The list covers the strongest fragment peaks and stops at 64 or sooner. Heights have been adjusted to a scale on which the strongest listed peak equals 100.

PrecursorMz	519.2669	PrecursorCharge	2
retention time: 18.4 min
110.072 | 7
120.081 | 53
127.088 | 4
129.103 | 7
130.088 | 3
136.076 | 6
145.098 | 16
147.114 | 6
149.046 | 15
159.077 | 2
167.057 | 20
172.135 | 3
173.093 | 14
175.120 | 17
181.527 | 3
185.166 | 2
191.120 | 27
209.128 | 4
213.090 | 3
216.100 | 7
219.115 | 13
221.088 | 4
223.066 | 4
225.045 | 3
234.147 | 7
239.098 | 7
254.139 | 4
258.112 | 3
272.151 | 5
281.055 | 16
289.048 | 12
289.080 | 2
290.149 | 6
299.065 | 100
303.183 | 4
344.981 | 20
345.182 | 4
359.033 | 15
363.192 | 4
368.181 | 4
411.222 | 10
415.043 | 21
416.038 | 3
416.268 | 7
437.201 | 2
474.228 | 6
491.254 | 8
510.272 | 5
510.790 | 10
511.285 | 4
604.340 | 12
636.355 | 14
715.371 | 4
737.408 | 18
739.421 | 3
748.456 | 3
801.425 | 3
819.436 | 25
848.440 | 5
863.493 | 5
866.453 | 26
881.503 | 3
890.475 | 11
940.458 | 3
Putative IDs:
1. FASQIQESK [99%]
Precursor mass error: +0.3 ppm
Intensity explained: 29%
Cleavages seen: 7 of 8
Order not fixed by the main ion series: S3-Q4
Peak annotations: [(120.08, "imm(F)"), (129.10, "y1-H2O"), (130.09, "y1-NH3"), (147.11, "y1"), (191.12, "a2"), (219.12, "b2"), (234.15, "y2"), (345.18, "y3-H2O"), (363.19, "y3"), (474.23, "y4-NH3"), (491.25, "y4"), (510.27, "p-H2O(2+)"), (604.34, "y5"), (715.37, "y6-NH3"), (801.43, "y7-H2O"), (819.44, "y7"), (890.48, "y8")]

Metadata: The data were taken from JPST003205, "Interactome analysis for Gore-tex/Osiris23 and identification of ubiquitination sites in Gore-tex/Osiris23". The sample was prepared from Drosophila melanogaster. The study asks how the ER protein Gore-tex/Osiris23 (Gox) drives nanopore formation in Drosophila olfactory hair cuticle through ER-phagy and endocytosis. Affinity purification mass spectrometry of tagged Gox expressed in S2 cells was used to find interacting proteins, and a PTM analysis mapped Gox ubiquitination sites. enzyme=trypsin.